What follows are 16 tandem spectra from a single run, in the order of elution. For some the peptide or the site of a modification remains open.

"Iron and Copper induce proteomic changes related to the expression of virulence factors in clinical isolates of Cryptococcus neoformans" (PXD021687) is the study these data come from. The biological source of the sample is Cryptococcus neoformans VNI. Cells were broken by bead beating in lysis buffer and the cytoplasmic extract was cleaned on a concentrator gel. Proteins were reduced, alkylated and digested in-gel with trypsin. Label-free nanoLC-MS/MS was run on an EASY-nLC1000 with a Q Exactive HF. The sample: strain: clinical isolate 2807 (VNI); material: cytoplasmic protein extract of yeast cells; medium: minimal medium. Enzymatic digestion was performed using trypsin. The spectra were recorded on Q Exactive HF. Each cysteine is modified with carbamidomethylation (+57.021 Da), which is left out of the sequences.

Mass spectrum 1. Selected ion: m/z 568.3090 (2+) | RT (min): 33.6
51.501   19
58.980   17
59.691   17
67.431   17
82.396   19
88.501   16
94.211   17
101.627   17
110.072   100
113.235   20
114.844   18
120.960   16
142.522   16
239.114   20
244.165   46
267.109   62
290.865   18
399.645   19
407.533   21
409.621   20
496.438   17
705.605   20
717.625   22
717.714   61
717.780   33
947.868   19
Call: HENLPLTSPK
P(correct): 60%
Neutral mass: 1134.603 Da
Fragment annotation: imm H at 110.07, a2 at 239.11, y2 at 244.17, b2 at 267.11

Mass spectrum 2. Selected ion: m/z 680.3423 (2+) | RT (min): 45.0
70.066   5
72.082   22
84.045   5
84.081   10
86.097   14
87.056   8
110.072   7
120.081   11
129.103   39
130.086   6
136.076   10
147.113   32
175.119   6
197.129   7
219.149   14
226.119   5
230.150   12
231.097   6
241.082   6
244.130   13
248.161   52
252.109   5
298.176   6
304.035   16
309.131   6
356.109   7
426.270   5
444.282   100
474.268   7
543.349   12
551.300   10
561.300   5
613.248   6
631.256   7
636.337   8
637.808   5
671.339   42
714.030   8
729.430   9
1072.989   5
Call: EEDKEWVPVTK
P(correct): 99%
Mods: none | Neutral mass: 1358.670 Da
Fragment annotation: imm P at 70.07, imm V at 72.08, imm E-H2O at 84.05, imm K-NH3 at 84.08, y1-H2O at 129.10, y1-NH3 at 130.09, y1 at 147.11, int VP at 197.13, y2-H2O at 230.15, a2 at 231.10, b2-H2O at 241.08, int DK at 244.13, y2 at 248.16, int PVT at 298.18, b3-H2O at 356.11, y4-H2O at 426.27, y4 at 444.28, y5 at 543.35, y9(2+) at 551.30, b5-H2O at 613.25, b5 at 631.26, p-H2O(2+) at 671.34, y6 at 729.43

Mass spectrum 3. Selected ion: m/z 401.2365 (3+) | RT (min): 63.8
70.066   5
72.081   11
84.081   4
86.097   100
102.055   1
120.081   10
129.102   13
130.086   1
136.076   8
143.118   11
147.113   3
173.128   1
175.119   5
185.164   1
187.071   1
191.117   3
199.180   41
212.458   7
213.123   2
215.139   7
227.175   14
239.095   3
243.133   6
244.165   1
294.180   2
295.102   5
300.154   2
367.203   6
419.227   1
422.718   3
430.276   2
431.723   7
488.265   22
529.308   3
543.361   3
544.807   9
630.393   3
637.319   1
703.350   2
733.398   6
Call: LLIEGFKPER
P(correct): 99%
Mods: none | Neutral mass: 1200.688 Da
Fragment annotation: imm P at 70.07, imm K-NH3 at 84.08, imm L/I at 86.10, imm E at 102.06, imm F at 120.08, y1 at 175.12, int EG at 187.07, a2 at 199.18, int IE-CO at 215.14, b2 at 227.18, int IE at 243.13, int IEG at 300.15, y6(2+) at 367.20, y7-H2O(2+) at 422.72, y7(2+) at 431.72, y8(2+) at 488.27, y4 at 529.31, y9(2+) at 544.81, y6 at 733.40

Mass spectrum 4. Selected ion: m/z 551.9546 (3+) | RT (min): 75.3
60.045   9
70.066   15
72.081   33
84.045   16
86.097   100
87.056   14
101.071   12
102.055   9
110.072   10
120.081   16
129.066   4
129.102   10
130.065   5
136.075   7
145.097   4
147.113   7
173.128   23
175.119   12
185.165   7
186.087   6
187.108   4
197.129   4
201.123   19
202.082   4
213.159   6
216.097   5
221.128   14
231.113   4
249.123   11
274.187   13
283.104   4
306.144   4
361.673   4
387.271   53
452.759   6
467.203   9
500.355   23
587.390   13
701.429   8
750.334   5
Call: EFAHPWGQNSIIVR
P(correct): 90%
Mods: none | Neutral mass: 1652.842 Da
Fragment annotation: imm S at 60.05, imm P at 70.07, imm V at 72.08, imm E-H2O at 84.05, imm L/I at 86.10, imm N at 87.06, imm Q at 101.07, a1 at 102.06, imm H at 110.07, imm F at 120.08, int SI-CO at 173.13, y1 at 175.12, int IV-CO at 185.17, int GQ at 186.09, int SI at 201.12, int NS at 202.08, int IV at 213.16, a2 at 249.12, y2 at 274.19, y3 at 387.27, b4-H2O at 467.20, y4 at 500.36, y5 at 587.39, y6 at 701.43, b6-H2O at 750.33

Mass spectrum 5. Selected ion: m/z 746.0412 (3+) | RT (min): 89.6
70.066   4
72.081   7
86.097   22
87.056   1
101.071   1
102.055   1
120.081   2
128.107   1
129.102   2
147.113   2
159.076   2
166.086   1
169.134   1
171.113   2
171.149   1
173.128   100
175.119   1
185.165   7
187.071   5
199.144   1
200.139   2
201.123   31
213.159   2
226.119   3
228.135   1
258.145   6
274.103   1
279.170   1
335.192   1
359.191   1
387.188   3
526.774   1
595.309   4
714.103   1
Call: SIGESGQFHLQPVNFPYSTK
P(correct): 90%
Mods: none | Neutral mass: 2235.102 Da
Fragment annotation: imm P at 70.07, imm V at 72.08, imm L/I at 86.10, imm N at 87.06, imm Q at 101.07, imm E at 102.06, imm F at 120.08, y1-H2O at 129.10, y1 at 147.11, int GE-CO at 159.08, int IG at 171.11, a2 at 173.13, int GE at 187.07, b2 at 201.12, int QP at 226.12, b3 at 258.15, int GES at 274.10, y3 at 335.19, a4 at 359.19, b4 at 387.19, y9(2+) at 526.77, y5 at 595.31

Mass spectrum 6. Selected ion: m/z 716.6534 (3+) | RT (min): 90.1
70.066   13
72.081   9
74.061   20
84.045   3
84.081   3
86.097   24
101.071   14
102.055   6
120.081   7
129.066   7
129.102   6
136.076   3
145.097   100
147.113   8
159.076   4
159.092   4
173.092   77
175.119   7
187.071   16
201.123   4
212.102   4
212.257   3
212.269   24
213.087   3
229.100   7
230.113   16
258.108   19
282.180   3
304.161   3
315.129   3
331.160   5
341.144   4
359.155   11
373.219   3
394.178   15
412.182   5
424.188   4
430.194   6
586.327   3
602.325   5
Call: TAGEAPDFHSTDMWNAIER
P(correct): 90%
Mods: none | Neutral mass: 2146.938 Da
Fragment annotation: imm P at 70.07, a1 at 74.06, imm E-H2O at 84.05, imm L/I at 86.10, int AG-CO at 101.07, imm E at 102.06, imm F at 120.08, int AG at 129.07, a2 at 145.10, int GE-CO at 159.08, imm W at 159.09, b2 at 173.09, y1 at 175.12, int GE at 187.07, b3-H2O at 212.10, int PD at 213.09, b3 at 230.11, int AGE at 258.11, y2 at 304.16, a4 at 331.16, b4-H2O at 341.14, b4 at 359.16, b5-H2O at 412.18, b5 at 430.19, y5 at 602.33

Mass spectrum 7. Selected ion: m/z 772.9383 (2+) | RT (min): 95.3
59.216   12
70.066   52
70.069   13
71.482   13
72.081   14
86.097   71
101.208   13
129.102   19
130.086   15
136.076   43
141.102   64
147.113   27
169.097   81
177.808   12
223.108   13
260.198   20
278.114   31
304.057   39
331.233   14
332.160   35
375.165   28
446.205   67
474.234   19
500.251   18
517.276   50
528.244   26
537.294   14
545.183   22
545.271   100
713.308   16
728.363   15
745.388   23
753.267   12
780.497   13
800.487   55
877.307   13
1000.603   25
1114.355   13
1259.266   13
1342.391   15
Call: APYNVSLPTASIALK
P(correct): 99%
Mods: none | Neutral mass: 1543.862 Da
Fragment annotation: imm P at 70.07, imm V at 72.08, imm L/I at 86.10, y1-H2O at 129.10, y1-NH3 at 130.09, imm Y at 136.08, a2 at 141.10, y1 at 147.11, b2 at 169.10, y2 at 260.20, int YN at 278.11, y3 at 331.23, b3 at 332.16, int PYN at 375.17, b4 at 446.21, int PYNV at 474.23, a5 at 517.28, b5-NH3 at 528.24, b5 at 545.27, b7-NH3 at 728.36, b7 at 745.39, y8 at 800.49, y10 at 1000.60

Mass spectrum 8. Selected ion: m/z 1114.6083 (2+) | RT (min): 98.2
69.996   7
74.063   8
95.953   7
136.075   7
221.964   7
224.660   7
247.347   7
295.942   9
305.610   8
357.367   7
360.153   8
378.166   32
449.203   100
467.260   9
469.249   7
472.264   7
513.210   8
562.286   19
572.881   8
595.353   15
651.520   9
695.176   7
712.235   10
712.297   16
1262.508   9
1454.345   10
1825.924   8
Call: (ac)-ATYALPQIQKPAPNFAGTAVK
P(correct): 60%
Neutral mass: 2227.202 Da
Fragment annotation: imm Y at 136.08, b3-H2O at 360.15, b3 at 378.17, b4 at 449.20, int PQIQ at 467.26, b5 at 562.29, int PQIQK at 595.35

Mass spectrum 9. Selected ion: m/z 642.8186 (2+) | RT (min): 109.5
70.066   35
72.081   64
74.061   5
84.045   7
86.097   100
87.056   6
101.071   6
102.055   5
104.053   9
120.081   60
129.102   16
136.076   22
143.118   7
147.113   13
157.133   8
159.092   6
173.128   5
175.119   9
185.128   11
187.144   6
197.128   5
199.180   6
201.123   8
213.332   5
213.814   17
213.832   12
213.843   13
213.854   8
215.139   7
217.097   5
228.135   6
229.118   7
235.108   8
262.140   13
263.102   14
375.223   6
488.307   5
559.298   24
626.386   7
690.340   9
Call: FDFNCILIDK
P(correct): 99%
Mods: only the fixed ones | Neutral mass: 1283.623 Da
Fragment annotation: imm L/I at 86.10, imm N at 87.06, imm F at 120.08, y1-H2O at 129.10, y1 at 147.11, a2 at 235.11, y2 at 262.14, b2 at 263.10, y3 at 375.22, y4 at 488.31

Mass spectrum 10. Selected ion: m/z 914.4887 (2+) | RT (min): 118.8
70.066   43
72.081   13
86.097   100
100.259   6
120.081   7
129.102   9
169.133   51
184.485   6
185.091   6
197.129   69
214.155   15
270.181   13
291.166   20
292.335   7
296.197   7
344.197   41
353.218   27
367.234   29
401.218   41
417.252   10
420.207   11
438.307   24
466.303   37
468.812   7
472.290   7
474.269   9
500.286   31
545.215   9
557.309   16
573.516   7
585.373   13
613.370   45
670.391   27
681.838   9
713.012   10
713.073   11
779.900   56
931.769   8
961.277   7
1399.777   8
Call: VGIPVFGPSPAAAMLEGSK
P(correct): 90%
Mods: none | Neutral mass: 1826.963 Da
Fragment annotation: imm P at 70.07, imm V at 72.08, imm L/I at 86.10, imm F at 120.08, a2 at 129.10, int PV-CO at 169.13, int PS at 185.09, int PV at 197.13, b3 at 270.18, y3 at 291.17, int PVF at 344.20, b4 at 367.23, int PVFG at 401.22, y4 at 420.21, a5 at 438.31, b5 at 466.30, a6 at 585.37, b6 at 613.37, b7 at 670.39, y14(2+) at 681.84, y16(2+) at 779.90

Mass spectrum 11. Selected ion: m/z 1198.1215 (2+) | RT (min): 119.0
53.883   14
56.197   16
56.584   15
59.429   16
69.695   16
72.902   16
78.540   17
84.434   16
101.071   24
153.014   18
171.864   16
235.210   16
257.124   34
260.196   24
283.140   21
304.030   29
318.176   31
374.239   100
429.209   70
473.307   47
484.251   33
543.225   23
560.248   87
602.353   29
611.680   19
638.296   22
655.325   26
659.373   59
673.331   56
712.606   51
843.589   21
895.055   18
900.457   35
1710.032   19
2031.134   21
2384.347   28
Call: ATQQMLNLVNPYVTYGEVNLK
P(correct): 90%
Mods: none | Neutral mass: 2394.228 Da
Fragment annotation: imm Q at 101.07, int QQ at 257.12, y2 at 260.20, b3-H2O at 283.14, y3 at 374.24, b4 at 429.21, y4 at 473.31, b5-NH3 at 543.23, b5 at 560.25, y5 at 602.35, b6-H2O at 655.33, y6 at 659.37, b6 at 673.33, b8 at 900.46

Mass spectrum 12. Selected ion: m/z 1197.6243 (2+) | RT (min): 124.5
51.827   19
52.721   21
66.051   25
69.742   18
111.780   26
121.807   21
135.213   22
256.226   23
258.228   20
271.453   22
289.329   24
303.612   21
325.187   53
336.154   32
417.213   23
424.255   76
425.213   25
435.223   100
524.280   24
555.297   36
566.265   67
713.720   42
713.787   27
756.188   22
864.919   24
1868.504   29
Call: TAYVMPNLVPPLTSTDAVVSYR
P(correct): 60%
Neutral mass: 2393.234 Da
Fragment annotation: int PNL at 325.19, b3 at 336.15, b4-H2O at 417.21, int PNLV at 424.26, y3 at 425.21, b4 at 435.22, y4 at 524.28, b5 at 566.27

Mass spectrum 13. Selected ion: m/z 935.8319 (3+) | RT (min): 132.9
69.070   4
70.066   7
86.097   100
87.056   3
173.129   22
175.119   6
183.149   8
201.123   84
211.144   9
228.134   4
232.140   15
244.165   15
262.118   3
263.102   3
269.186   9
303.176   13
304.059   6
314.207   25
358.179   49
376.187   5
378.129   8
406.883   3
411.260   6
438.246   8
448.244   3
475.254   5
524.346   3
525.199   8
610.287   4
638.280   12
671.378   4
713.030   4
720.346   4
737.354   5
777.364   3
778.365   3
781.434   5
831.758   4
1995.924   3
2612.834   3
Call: SLIPIM(ox)PWGSSIINNASINPFVGHPK
P(correct): 90%
Mods: oxidation on M6 | Neutral mass: 2804.474 Da
Fragment annotation: imm P at 70.07, imm L/I at 86.10, imm N at 87.06, a2 at 173.13, int IP-CO at 183.15, b2 at 201.12, int IP at 211.14, int IN at 228.13, y2 at 244.17, b3 at 314.21, int PIM(ox) at 358.18, b4 at 411.26, y4 at 438.25, y8(2+) at 448.24, b5 at 524.35, b6 at 671.38, y7 at 781.43

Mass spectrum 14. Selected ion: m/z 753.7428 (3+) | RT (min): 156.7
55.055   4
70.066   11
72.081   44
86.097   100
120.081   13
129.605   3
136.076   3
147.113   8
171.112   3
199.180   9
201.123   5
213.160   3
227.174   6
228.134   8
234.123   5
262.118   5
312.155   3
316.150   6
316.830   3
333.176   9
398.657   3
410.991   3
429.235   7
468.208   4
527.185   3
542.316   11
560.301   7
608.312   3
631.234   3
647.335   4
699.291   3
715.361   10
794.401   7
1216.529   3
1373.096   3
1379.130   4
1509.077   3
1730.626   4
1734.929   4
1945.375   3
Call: LLSEVPIESIDGLVFSGGIGEK
P(correct): 90%
Mods: none | Neutral mass: 2258.207 Da
Fragment annotation: imm P at 70.07, imm V at 72.08, imm L/I at 86.10, imm F at 120.08, y1 at 147.11, int GL at 171.11, a2 at 199.18, int LS at 201.12, int LV at 213.16, b2 at 227.17, int GGI at 228.13, y3-NH3 at 316.15, y3 at 333.18, y4-NH3 at 429.24, b5 at 542.32, y6 at 560.30, y7 at 647.34, y8 at 794.40

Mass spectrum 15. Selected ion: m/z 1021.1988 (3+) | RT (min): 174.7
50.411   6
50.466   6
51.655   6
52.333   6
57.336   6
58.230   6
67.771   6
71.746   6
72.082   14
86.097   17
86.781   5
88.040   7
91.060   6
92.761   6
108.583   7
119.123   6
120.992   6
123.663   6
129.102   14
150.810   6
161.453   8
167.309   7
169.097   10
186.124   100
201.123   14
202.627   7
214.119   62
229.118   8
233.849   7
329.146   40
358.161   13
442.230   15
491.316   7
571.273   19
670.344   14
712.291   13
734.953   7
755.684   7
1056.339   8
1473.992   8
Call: NVDLEVTDAEFEDLVKPFGPTISVALSR
P(correct): 60%
Neutral mass: 3060.575 Da
Fragment annotation: imm V at 72.08, imm L/I at 86.10, imm D at 88.04, a2 at 186.12, int VT at 201.12, b2 at 214.12, int DL at 229.12, b3 at 329.15, int DLE at 358.16, b4 at 442.23, b5 at 571.27, b6 at 670.34

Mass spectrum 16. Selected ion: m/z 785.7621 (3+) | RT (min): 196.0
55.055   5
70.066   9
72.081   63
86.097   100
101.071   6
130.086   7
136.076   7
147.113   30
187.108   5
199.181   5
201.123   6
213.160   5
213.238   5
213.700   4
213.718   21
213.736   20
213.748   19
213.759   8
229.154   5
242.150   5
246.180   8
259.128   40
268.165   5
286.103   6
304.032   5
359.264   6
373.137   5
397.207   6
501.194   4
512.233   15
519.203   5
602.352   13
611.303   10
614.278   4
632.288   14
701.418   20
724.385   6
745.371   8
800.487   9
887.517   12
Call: DSTSQLIGPIEDVISVVDQLVK
P(correct): 90%
Mods: none | Neutral mass: 2354.264 Da
Fragment annotation: imm P at 70.07, imm V at 72.08, imm L/I at 86.10, imm Q at 101.07, y1-NH3 at 130.09, y1 at 147.11, int SV at 187.11, int IS at 201.12, int VI at 213.16, y2-NH3 at 229.15, int QL at 242.15, y2 at 246.18, int IGP at 268.17, b3-H2O at 286.10, y3 at 359.26, b4-H2O at 373.14, int GPIE at 397.21, b5-H2O at 501.19, b5 at 519.20, y5 at 602.35, b6-H2O at 614.28, b6 at 632.29, y6 at 701.42, b7 at 745.37, y7 at 800.49, y8 at 887.52